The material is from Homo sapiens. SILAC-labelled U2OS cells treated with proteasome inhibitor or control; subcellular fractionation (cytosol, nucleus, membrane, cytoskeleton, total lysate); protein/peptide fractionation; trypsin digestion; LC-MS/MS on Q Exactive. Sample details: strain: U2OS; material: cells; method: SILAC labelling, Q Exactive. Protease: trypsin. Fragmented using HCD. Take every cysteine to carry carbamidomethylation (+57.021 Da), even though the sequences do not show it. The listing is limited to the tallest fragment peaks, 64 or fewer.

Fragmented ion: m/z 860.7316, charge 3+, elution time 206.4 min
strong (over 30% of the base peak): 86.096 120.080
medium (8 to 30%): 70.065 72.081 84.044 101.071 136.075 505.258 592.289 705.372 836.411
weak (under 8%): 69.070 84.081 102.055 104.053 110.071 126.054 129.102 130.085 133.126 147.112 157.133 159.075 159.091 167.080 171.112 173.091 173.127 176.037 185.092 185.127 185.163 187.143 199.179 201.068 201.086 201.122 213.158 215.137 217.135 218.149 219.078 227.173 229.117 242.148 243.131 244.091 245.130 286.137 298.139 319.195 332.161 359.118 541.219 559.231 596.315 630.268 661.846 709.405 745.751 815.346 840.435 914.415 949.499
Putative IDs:
* [Acetyl]-AETSDVANAVLDGADCIMLSGETAK (prob. 90%)
Protein's organism: Homo sapiens
Observed mass: 2579.173 Da
Residues the ladder does not order: A1-C16, G21-E22
Peak annotations:
m/z 72.081: imm. V
m/z 84.044: imm. E-H2O
m/z 84.081: imm. K-NH3
m/z 86.096: imm. L/I
m/z 102.055: imm. E
m/z 104.053: imm. M
m/z 129.102: y1-H2O+
m/z 130.085: y1-NH3+
m/z 147.112: y1+
m/z 171.112: VA internal
m/z 173.091: TA internal
m/z 185.163: VL-CO internal
m/z 201.122: y2-NH3+
m/z 213.158: VL internal
m/z 217.135: IM-CO internal
m/z 218.149: y2+
m/z 229.117: LD internal
m/z 244.091: DGA internal
m/z 245.130: IM internal
m/z 286.137: DVA internal
m/z 319.195: y3+
m/z 332.161: MLS internal
m/z 359.118: DGAD internal
m/z 505.258: y5+
m/z 592.289: y6+
m/z 705.372: y7+
m/z 836.411: y8+
m/z 949.499: y9+